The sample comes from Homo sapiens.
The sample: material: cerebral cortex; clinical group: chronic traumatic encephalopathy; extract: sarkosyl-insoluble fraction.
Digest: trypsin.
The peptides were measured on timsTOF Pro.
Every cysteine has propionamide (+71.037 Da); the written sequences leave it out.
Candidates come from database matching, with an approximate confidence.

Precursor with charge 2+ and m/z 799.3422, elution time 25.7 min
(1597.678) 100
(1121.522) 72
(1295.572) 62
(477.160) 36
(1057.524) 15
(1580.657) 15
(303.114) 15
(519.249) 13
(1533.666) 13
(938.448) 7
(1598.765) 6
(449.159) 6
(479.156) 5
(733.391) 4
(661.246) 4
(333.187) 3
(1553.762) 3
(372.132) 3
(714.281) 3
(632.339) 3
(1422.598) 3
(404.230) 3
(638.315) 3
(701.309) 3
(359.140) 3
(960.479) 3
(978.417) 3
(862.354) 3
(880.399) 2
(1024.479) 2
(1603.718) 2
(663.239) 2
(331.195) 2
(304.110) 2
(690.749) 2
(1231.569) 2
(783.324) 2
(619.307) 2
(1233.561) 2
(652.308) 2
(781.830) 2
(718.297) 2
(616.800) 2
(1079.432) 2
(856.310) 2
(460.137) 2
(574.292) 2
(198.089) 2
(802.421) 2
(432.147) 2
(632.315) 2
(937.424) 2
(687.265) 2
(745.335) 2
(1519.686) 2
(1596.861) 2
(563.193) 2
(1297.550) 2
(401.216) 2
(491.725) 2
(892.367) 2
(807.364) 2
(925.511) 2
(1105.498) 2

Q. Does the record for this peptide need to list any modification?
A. Yes: oxidation on M7.

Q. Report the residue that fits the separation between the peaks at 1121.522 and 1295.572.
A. Difference 174.050, in line with cysteine (C) with propionamide (residue mass 174.046).

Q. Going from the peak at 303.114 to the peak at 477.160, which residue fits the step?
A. The step is 174.046; cysteine (C) with propionamide has residue mass 174.046 and matches it.

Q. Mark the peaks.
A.
333.19	y3 +TGR
404.23	y4 +A
519.25	y5 +D
632.34	y6 +L
733.39	y7 +T
1024.48	y10 +SGM(ox)
1121.52	y11 +P
1295.57	y12 +C
303.11	b2 +CQ
477.16	b3 +C
661.25	b5 +PS
1079.43	b9
960.48	y10-CH4SO
1057.52	y11-CH4SO
1231.57	y12-CH4SO
460.14	b3-NH3
449.16	a3
1597.68	prec
359.14	int CPS

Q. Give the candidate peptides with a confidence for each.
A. CQCPSGM(ox)TLDATGR (secure, 99%)

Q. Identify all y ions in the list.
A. y3, y4, y5, y6, y7, y10, y11 and y12.

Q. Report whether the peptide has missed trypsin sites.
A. No.

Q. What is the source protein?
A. Fibrillin-1 (FBN1, P35555), residues 935 to 948.